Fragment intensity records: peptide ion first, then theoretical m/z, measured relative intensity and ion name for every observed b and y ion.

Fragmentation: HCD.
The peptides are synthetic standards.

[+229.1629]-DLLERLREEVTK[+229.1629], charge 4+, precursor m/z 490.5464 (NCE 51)
345.20 : 999 b1
375.90 : 20 b7+++
376.28 : 500 y1
418.92 : 30 b8+++
428.76 : 100 b5++
458.28 : 559 b2
461.93 : 60 b9+++
477.32 : 529 y2
485.30 : 20 b6++
501.30 : 30 y10+++
552.33 : 30 y7++
563.35 : 30 b7++
571.37 : 220 b3
576.39 : 100 y3
627.87 : 20 b8++
700.41 : 120 b4
705.43 : 30 y4

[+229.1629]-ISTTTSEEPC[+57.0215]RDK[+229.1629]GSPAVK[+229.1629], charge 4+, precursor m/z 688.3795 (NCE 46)
343.25 : 529 b1
376.28 : 999 y1
430.29 : 330 b2
475.34 : 420 y2
531.33 : 410 b3
546.38 : 230 y3
558.32 : 80 y11+++
572.88 : 200 y7++
601.34 : 50 y12+++
630.39 : 70 y8++
632.38 : 300 b4
643.43 : 539 y4
673.36 : 190 y14+++
730.47 : 110 y5
733.43 : 180 b5
787.49 : 160 y6
820.46 : 160 b6
836.98 : 130 y11++
949.50 : 210 b7
1078.55 : 150 b8

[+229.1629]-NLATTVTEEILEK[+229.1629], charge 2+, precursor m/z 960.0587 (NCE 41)
344.21 : 999 b1
376.28 : 639 y1
457.30 : 639 b2
505.32 : 340 y2
528.33 : 619 b3
618.40 : 380 y3
629.38 : 380 b4
730.43 : 370 b5
731.49 : 190 y4
829.50 : 230 b6
860.53 : 120 y5
930.55 : 140 b7
989.57 : 90 y6
1059.59 : 130 b8
1090.62 : 200 y7
1188.63 : 300 b9
1189.69 : 130 y8
1290.74 : 70 y9
1301.71 : 60 b10
1391.78 : 40 y10
1414.80 : 50 b11
1462.82 : 60 y11
1543.84 : 10 b12
1575.90 : 20 y12

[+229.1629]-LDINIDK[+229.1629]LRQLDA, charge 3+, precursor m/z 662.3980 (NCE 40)
205.08 : 110 y2
343.25 : 260 b1
458.28 : 999 b2
536.84 : 629 y7++
571.37 : 300 b3
602.33 : 80 y5
635.89 : 350 b7++
650.89 : 40 y9++
685.41 : 430 b4
692.43 : 160 b8++
707.91 : 70 y10++
715.41 : 40 y6
764.46 : 290 y11++
770.48 : 90 b9++
798.49 : 110 b5
821.97 : 110 y12++
913.52 : 400 b6
1072.67 : 50 y7
1187.69 : 60 y8
1300.78 : 30 y9
1414.82 : 40 y10

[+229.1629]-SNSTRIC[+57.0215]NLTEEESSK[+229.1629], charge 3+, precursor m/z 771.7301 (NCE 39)
317.20 : 238 b1
376.28 : 809 y1
388.22 : 285 b5++
431.25 : 190 b2
444.76 : 48 b6++
463.31 : 571 y2
518.28 : 190 b3
524.77 : 95 b7++
550.34 : 999 y3
581.80 : 428 b8++
619.32 : 190 b4
638.34 : 190 b9++
679.38 : 619 y4
688.86 : 238 b10++
753.38 : 428 b11++
775.43 : 48 b5
808.42 : 523 y5
817.90 : 380 b12++
882.43 : 285 b13++
898.46 : 48 y13++
925.94 : 143 b14++
937.47 : 380 y6
969.46 : 95 b15++
998.99 : 48 y15++
1038.52 : 333 y7
1048.54 : 95 b7
1151.60 : 48 y8
1162.58 : 95 b8

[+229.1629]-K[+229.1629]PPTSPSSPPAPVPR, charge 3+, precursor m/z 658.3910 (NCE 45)
175.12 : 425 y1
234.65 : 64 y4++
272.17 : 500 y2
294.22 : 298 b1++
318.70 : 74 y6++
342.74 : 213 b2++
367.22 : 159 y7++
371.24 : 64 y3
441.79 : 330 b4++
468.29 : 595 y4
485.31 : 446 b5++
533.84 : 21 b6++
539.33 : 202 y5
577.35 : 319 b7++
587.43 : 999 b1
620.87 : 414 b8++
636.38 : 808 y6
684.48 : 42 b2
693.87 : 64 y14++
733.44 : 797 y7
820.47 : 213 y8
882.58 : 32 b4
907.50 : 234 y9
969.61 : 74 b5
1004.55 : 457 y10
1091.58 : 170 y11
1192.63 : 128 y12
1289.68 : 159 y13
1386.74 : 266 y14